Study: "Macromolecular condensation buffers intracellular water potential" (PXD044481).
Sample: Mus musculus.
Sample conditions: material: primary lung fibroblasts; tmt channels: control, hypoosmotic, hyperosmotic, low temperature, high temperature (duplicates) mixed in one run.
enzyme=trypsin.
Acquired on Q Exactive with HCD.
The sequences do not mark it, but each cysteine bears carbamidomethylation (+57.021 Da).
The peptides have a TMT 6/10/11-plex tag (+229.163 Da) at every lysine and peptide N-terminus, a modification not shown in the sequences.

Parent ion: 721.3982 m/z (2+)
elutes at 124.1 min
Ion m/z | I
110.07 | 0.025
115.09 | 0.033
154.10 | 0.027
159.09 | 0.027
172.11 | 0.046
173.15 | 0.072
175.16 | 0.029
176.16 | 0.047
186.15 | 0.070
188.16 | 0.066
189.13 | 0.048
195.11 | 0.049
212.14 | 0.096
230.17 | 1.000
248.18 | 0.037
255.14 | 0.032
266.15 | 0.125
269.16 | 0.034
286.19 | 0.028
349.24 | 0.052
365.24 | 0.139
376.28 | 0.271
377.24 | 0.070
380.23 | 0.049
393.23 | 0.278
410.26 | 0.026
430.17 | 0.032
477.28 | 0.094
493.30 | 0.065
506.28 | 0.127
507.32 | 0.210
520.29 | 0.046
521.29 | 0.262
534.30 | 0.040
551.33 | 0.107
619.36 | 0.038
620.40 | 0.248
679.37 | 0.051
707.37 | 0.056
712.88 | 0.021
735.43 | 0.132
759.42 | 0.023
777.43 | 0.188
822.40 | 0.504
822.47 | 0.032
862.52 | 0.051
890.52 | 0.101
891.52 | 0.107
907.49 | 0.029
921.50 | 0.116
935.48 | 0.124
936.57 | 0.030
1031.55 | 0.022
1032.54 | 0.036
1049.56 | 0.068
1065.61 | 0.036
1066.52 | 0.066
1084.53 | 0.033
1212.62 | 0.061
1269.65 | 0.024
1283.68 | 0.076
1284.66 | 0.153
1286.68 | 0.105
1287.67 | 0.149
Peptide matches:
  YQWDIMK [confident]
Mods: only the fixed ones; Elemental formula: C62[13C]8H106N12[15N]2O16S; Mass error: -1.6 ppm; Taxon: Mus musculus; Measured neutral mass: 1440.782 Da; Order not shown by the fragments: none
Peak annotations:
* 230.17 = whole tag
* 822.40 = b4
* 393.23 = b1
* 376.28 = y1
* 521.29 = b2
* 620.40 = y3
* 507.32 = y2
* 365.24 = a1
* 735.43 = y4
* 935.48 = b5
* 921.50 = y5
* 1049.56 = y6
* 1066.52 = b6
* 493.30 = a2
* 707.37 = b3
* 679.37 = a3
* 1032.54 = y6-NH3
* 430.17 = internal-QWD
* 907.49 = a5
* 159.09 = imm W
* 1031.55 = y6-H2O
* 712.88 = parent-NH3 2+